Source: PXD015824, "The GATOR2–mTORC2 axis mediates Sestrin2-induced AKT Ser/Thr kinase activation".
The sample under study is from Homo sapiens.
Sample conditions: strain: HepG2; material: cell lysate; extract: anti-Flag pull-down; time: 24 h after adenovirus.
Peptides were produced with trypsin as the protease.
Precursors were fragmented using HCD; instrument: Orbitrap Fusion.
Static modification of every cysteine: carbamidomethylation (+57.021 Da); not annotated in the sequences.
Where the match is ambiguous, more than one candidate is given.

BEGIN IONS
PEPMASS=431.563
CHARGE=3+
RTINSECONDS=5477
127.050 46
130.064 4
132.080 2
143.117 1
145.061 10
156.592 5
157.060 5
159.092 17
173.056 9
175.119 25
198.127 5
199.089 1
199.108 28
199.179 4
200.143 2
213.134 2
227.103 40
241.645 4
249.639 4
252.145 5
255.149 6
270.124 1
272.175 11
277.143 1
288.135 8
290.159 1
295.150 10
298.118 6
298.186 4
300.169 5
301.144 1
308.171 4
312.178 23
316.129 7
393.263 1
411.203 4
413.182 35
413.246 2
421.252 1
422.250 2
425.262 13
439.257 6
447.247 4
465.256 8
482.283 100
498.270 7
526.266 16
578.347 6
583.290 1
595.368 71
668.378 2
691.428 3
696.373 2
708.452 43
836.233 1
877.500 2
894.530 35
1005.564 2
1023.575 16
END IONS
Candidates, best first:
- GDPEWLLGLHR	99%
Modifications: none | Chemical formula: C59H89N17O16 | Calculated monoisotopic mass: 1291.6673 Da | Bond coverage: 9 of 10 | Protein: Sestrin-2 (SESN2, P58004) | Species: Homo sapiens | Measured neutral mass: 1291.667 Da | Peptide ends: one end was not made by the enzyme
Annotated peaks: a(2) at 145.06, y(2)(2+) at 156.59, W immonium at 159.09, b(2) at 173.06, y(1) at 175.12, PE-28 internal at 199.11, y(3)(2+) at 213.13, PE internal at 227.10, y(4)(2+) at 241.65, WL-28 internal at 272.18, EW-28 internal at 288.14, y(2)-17 at 295.15, EW-18 internal at 298.12, y(5)(2+) at 298.19, WL internal at 300.17, GLH internal at 308.17, y(2) at 312.18, EW internal at 316.13, PEW internal at 413.18, LGLH internal at 421.25, y(3) at 425.26, y(7)-17(2+) at 439.26, y(4)-17 at 465.26, y(4) at 482.28, PEWL internal at 526.27, y(5) at 595.37, y(6)-17 at 691.43, PEWLLG internal at 696.37, y(6) at 708.45, y(7)-17 at 877.50, y(7) at 894.53, y(8)-18 at 1005.56, y(8) at 1023.58